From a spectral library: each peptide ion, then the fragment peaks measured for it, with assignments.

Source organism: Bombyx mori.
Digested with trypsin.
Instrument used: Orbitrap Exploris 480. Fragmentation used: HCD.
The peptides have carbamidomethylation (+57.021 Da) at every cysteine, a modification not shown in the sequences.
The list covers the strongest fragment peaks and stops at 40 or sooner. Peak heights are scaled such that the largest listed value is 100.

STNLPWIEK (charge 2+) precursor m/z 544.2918
116.071	20	?
120.081	100	?
128.107	7	?
129.103	28	y1-H2O
130.066	15	?
130.086	12	y1-NH3
136.076	18	?
143.082	13	?
143.118	6	?
147.113	20	y1
159.092	18	Imm-W
161.092	17	a2
169.134	18	?
171.077	11	b2-H2O
175.119	19	?
189.087	11	b2
197.129	8	?
200.140	9	?
209.104	7	?
241.098	7	?
256.145	6	?
258.145	7	y2-H2O
276.157	6	y2
284.139	25	?
285.114	7	?
303.131	7	b3
322.188	18	?
324.181	6	?
324.682	8	?
389.241	11	y3
397.225	11	int(LPW)
526.267	7	int(PWIE)
550.302	5	?
551.304	6	?
647.353	27	?
648.356	40	?
672.372	34	y5
774.399	6	?
795.433	7	?
899.499	6	y7
ID confidence: 99%

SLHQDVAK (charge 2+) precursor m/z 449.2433
110.071	64	Imm-H
115.087	55	?
129.102	68	y1-H2O
130.086	37	y1-NH3
136.076	11	?
143.082	38	?
143.118	18	?
147.113	81	y1
157.133	29	?
173.129	42	a2
175.119	31	?
215.138	14	?
218.151	15	y2
231.113	15	?
234.145	12	?
243.135	11	?
247.107	24	?
257.091	20	?
266.162	14	?
271.144	22	?
275.103	100	?
284.172	26	?
303.098	91	?
320.681	27	?
334.178	12	?
343.160	15	int(QDV)
349.186	31	y6^2+
361.027	12	?
363.024	16	?
379.189	18	?
381.152	12	int(HQD)
414.708	13	?
444.203	14	?
515.240	61	?
560.304	12	y5
581.268	14	b5
626.272	22	?
644.283	84	?
697.363	16	y6
757.365	52	?
ID confidence: 99%